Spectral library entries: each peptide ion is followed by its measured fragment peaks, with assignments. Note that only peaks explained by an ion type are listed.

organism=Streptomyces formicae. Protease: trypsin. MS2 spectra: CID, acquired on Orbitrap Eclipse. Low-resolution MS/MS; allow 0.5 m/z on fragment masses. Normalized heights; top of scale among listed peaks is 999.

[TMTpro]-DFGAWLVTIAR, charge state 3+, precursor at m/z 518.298
159.06 40 imm W
175.11 25 y1
246.13 77 y2
280.16 21 y5++
336.66 61 y6++
359.28 214 y3
360.25 25 y3 M+1
429.78 144 y7++
441.21 348 b5++
460.29 471 y4
461.33 108 y4 M+1
497.79 999 b6++
541.32 20 y5-H2O
547.34 493 b7++
559.35 703 y5
560.32 145 y5 M+1
597.96 349 b8++
624.34 24 b3
645.55 225 b9-H2O++
672.49 147 y6
673.44 44 y6 M+1
689.86 63 b10++
695.38 250 b4
696.38 49 b4 M+1
858.50 24 y7
881.52 248 b5
882.44 69 b5 M+1
994.51 32 b6
How sure: near certain

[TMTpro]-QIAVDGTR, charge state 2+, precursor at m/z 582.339
175.09 25 y1
315.18 21 y3-H2O
333.18 749 y3
431.15 24 y4-NH3
433.25 93 b1
546.34 64 b2
573.35 85 precursor-H2O++
617.44 64 b3
716.41 108 b4
731.38 82 y7
831.54 999 b5
832.50 73 b5 M+1
888.40 22 b6
989.56 62 b7
How sure: near certain

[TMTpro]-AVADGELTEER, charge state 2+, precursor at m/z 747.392
304.06 167 y2
348.20 50 a1
376.26 152 b1
475.30 163 b2
517.23 43 y4-NH3
546.39 129 b3
647.36 138 y5
661.39 853 b4
662.20 95 b4 M+1
738.41 326 precursor-H2O++
833.45 999 y7
834.41 89 y7 M+1
847.44 143 b6
948.49 181 y8
949.40 52 y8 M+1
960.60 57 b7
1019.46 199 y9
1020.46 49 y9 M+1
1061.60 49 b8
1118.58 180 y10
1119.55 44 y10 M+1
1172.59 45 b9-H2O
1190.66 223 b9
1319.72 154 b10
How sure: near certain

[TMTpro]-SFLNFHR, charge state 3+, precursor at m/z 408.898
120.05 52 imm F
175.14 82 y1
287.08 209 y4++
312.16 237 y2
343.69 162 y5++
392.21 164 b1
403.25 954 precursor-H2O+++
459.26 376 y3
460.23 80 y3 M+1
521.28 64 b2-H2O
525.75 109 b6++
539.27 999 b2
573.25 739 y4
574.24 150 y4 M+1
652.41 275 b3
653.30 39 b3 M+1
686.45 38 y5
766.48 156 b4
767.42 48 b4 M+1
How sure: very likely